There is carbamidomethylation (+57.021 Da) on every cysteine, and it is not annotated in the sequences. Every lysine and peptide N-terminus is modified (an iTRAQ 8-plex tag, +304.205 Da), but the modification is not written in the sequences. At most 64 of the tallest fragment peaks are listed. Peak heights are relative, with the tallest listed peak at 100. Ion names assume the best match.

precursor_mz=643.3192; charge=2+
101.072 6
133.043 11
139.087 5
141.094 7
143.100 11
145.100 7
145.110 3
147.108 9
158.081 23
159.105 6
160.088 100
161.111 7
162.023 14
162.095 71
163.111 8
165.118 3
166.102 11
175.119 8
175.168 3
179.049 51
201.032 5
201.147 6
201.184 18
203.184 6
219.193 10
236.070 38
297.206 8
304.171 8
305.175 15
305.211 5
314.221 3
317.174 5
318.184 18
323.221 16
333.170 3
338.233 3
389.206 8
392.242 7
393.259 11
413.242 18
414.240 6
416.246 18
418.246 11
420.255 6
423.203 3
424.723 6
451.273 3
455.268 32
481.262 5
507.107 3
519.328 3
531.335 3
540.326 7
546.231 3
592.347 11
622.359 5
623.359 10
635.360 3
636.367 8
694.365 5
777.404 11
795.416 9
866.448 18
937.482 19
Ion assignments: 179.049 y_1 +C, 236.070 y_2 +G, 392.242 b_1 +S, 694.365 b_5, 795.416 b_6 +T, 866.448 b_7 +A, 937.482 b_8 +A, 777.404 b_6-H2O, 133.043 C(cam) immonium, 305.211 intact tag
Top candidate: STSGGTAALGC [99%]
Modified residues: only the fixed ones; Theoretical neutral mass: 1284.6287 Da; Precursor error: -3.7 ppm; Intensity explained: 22%; Cleavages seen: 7 of 10; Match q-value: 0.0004; Cleavage: one end was not made by the enzyme

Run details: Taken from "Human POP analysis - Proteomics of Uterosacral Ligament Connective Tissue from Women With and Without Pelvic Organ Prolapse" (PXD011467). The material is from Homo sapiens. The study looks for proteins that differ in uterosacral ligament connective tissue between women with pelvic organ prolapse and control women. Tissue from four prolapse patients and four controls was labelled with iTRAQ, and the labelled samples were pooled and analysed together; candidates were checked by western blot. Sample conditions: material: uterosacral ligament connective tissue. The enzyme used for digestion was trypsin. Spectra were acquired on Q Exactive.